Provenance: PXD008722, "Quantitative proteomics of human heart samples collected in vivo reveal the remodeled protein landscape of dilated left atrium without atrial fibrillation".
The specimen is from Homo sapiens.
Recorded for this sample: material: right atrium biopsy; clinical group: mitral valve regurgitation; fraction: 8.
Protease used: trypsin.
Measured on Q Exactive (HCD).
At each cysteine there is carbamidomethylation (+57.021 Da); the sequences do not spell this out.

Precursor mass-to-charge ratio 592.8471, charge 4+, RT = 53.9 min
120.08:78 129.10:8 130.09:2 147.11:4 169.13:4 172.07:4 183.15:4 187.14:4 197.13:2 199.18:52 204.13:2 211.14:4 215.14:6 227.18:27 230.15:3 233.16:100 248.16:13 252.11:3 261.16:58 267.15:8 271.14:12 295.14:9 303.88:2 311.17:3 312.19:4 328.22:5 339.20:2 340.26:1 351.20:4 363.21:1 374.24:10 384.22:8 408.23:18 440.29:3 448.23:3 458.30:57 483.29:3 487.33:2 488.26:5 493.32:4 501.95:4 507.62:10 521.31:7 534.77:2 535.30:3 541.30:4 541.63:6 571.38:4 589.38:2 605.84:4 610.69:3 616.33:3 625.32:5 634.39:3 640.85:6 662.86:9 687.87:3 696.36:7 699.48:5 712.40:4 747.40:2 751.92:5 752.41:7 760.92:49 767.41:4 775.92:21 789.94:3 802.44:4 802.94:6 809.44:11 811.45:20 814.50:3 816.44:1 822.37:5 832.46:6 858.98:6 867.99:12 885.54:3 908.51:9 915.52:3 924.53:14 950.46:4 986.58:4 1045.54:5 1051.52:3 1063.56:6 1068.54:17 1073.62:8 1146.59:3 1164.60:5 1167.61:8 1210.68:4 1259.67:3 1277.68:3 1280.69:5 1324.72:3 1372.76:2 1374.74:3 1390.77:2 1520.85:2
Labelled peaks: 147.11 y1 +K | 248.16 y2 +T | 458.30 y4 +PL | 571.38 y5 +I | 699.48 y6 +K | 814.50 y7 +D | 885.54 y8 +A | 986.58 y9 +T | 1073.62 y10 +S | 1210.68 y11 +H | 605.84 y11 2+ | 1324.72 y12 +N | 662.86 y12 2+ | 712.40 y13 2+ +V | 1520.85 y14 +P | 760.92 y14 2+ | 507.62 y14 3+ | 811.45 y15 2+ +T | 541.30 y15 3+ | 867.99 y16 2+ +L | 924.53 y17 2+ +L | 261.16 b2 +LF | 408.23 b3 +F | 521.31 b4 +I | 634.39 b5 +L | 129.10 y1-H2O | 130.09 y1-NH3 | 230.15 y2-H2O | 440.29 y4-H2O | 751.92 y14-H2O 2+ | 752.41 y14-NH3 2+ | 802.44 y15-H2O 2+ | 802.94 y15-NH3 2+ | 858.98 y16-H2O 2+ | 915.52 y17-H2O 2+ | 233.16 a2 | 493.32 a4 | 169.13 PV-CO internal | 183.15 IP-CO internal | 187.14 LT-CO internal | 197.13 PV internal | 211.14 IP internal | 215.14 LT internal | 252.11 NH internal | 267.15 FF-CO internal | 295.14 FF internal | 311.17 PVN internal | 312.19 LTP internal | 328.22 LLT internal | 340.26 ILL internal | 374.24 FIL internal | 448.23 PVNH internal | 487.33 FILL internal | 120.08 Imm-F | 541.63 y15 3+ isotope
Candidate: LFFILLTPVNHSTADKIPLTK
Reliability: 99%
Molecular formula: C113H182N26O29 | Mass error: +1.1 ppm | Explained intensity: 69% | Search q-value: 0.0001 | Source protein: Intermembrane lipid transfer protein VPS13A (VPS13A, Q96RL7) | Position in protein: 1938-1958 | Species: Homo sapiens | Residues the ladder does not order: L1-F2, P18-L19
Looks chimeric with: LLGNVLVCVLAHHFGK [z=3] - 204.13 y2 | 227.18 b2 | 351.20 y3 | 488.26 y4 | 625.32 y5 | 696.36 y6 | 809.44 y7 | 908.51 y8 | 1068.54 y9 | 1167.61 y10 | 1280.69 y11